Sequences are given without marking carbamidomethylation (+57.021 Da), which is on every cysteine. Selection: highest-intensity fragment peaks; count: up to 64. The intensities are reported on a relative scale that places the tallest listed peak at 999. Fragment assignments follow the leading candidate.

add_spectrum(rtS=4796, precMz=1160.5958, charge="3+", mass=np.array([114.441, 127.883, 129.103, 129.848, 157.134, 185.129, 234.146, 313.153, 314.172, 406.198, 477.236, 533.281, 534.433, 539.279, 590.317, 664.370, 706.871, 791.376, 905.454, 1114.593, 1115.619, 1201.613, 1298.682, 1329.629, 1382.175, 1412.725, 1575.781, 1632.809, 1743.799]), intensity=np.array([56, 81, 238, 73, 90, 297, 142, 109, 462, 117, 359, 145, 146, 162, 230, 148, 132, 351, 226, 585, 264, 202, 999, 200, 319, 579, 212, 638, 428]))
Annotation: 234.146 [y2]; 539.279 [y5]; 791.376 [y7]; 1114.593 [y10]; 1201.613 [y11]; 1298.682 [y12]; 1412.725 [y13]; 706.871 [y13^2]; 1575.781 [y14]; 1632.809 [y15]; 185.129 [b2]; 314.172 [b3]; 477.236 [b4]; 590.317 [b5]; 129.103 [y1-H2O]; 664.370 [b13-H2O^2]; 157.134 [a2]; 313.153 [int(PGAS)]; 406.198 [int(LEY)]
Proposed sequence: ALEYLKPGASITTTSSVQGYNPSPILHDYAASK [probable]
Mass error: +1.0 ppm
Explained intensity: 76%
Precursor neutral mass: 3478.766 Da
Order not shown by the fragments: A1-L2, K6-Q18, P24-L26, H27-D28, Y29-A31, S32-K33

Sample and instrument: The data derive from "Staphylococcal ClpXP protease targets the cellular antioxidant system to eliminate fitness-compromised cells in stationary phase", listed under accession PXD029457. The specimen is from Staphylococcus aureus. The protease used was trypsin. Measured on Orbitrap Fusion Lumos.